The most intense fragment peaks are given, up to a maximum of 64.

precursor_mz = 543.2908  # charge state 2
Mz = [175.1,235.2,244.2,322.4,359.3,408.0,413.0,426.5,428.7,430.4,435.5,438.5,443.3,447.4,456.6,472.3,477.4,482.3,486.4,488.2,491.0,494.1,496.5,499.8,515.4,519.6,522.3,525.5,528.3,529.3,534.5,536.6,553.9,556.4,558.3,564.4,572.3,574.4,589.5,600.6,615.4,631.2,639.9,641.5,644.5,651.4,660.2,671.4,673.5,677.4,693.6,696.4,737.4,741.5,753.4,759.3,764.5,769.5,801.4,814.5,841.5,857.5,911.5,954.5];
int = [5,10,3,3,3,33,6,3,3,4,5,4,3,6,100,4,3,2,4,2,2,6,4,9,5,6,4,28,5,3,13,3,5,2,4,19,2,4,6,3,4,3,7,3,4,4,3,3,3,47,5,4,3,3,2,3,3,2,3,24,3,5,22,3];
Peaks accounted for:
244.2	a3+
322.4	y2+
408.0	y6++
456.6	y7++ or b8++
499.8	y8++
522.3	b5+
534.5	prec-H2O++
564.4	y4+
651.4	b6+
677.4	y5+
764.5	b7+
814.5	y6+
911.5	y7+ or b8+
Best candidate: SSPHLEIFR 0.99
Modified residues: none | Elemental formula: C49H76N14O14 | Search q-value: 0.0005 | Order not shown by the fragments: S2-P3, F8-R9

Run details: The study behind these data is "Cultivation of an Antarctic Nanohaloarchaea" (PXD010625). Sample conditions: run type: fraction series; organism: Candidatus Nanohaloarchaeum antarcticus with Halorubrum lacusprofundi (enrichment co-culture); material: cells (whole cell protein extract); extract: SDS-PAGE gel slice, in-gel trypsin digest; fraction: gel slice 52-95 kDa. Protein cleavage by trypsin. The instrument in this experiment was Orbitrap Fusion Lumos. Fragment m/z values are accurate only to about 0.5.